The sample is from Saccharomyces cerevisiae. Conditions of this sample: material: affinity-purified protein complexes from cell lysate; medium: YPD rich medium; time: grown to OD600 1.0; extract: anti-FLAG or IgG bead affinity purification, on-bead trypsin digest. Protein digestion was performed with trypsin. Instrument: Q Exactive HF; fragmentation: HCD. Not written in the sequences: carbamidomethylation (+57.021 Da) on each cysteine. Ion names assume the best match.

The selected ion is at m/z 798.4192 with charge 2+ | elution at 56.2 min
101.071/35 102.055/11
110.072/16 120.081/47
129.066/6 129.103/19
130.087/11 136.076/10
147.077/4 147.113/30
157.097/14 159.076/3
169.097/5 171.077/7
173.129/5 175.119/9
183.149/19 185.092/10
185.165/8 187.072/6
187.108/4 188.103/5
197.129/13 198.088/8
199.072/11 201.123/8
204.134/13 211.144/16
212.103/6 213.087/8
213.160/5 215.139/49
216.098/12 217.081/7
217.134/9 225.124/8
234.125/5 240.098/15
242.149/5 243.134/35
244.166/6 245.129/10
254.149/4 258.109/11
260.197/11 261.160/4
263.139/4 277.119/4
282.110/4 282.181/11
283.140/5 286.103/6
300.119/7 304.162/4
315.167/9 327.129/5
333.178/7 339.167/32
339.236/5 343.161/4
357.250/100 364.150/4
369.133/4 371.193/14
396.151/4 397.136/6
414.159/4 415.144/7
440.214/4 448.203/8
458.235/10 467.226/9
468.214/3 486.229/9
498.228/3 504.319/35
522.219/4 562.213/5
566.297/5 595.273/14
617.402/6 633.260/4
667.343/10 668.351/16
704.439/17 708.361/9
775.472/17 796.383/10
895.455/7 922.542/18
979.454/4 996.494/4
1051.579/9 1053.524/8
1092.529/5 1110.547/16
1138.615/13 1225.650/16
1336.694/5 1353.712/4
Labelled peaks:
- Q immonium, 101.071
- E immonium, 102.055
- F immonium, 120.081
- y1-H2O+, 129.103
- y1-NH3+, 130.087
- y1+, 147.113
- int(AS), 159.076
- int(SL-CO), 173.129
- int(PL-CO), 183.149
- int(QS-CO), 188.103
- int(QS-H2O), 198.088
- int(SE-H2O), 199.072
- int(SL), 201.123
- int(PL), 211.144
- a2+, 215.139
- int(QS), 216.098
- int(SE), 217.081
- int(FP-CO), 217.134
- b2-H2O+, 225.124
- int(EQ-H2O), 240.098
- b2+, 243.134
- int(FP), 245.129
- int(EQ), 258.109
- y2+, 260.197
- int(LF), 261.160
- int(EF), 277.119
- y3-H2O+, 339.236
- y3+, 357.250
- int(SEF), 364.150
- b3+, 371.193
- b4-H2O+, 440.214
- y4+, 504.319
- y5+, 617.402
- y12-H2O++, 668.351
- y6+, 704.439
- y7+, 775.472
- y8+, 922.542
- y9+, 1051.579
- b10+, 1092.529
- y10+, 1138.615
- y11+, 1225.650
- y12+, 1353.712
Suggested sequence: LEQSSEFASLFPLK, probability 99%
PTMs: none
Elemental formula: C74H114N16O23
Theoretical neutral mass: 1594.8243 Da
Error: -0.3 ppm
Backbone bonds with an ion: 12 of 13
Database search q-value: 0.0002
From protein: Elongation factor 1-gamma 2 (TEF4, P36008)
Observed mass: 1594.824 Da
Residues the ladder does not order: L1-E2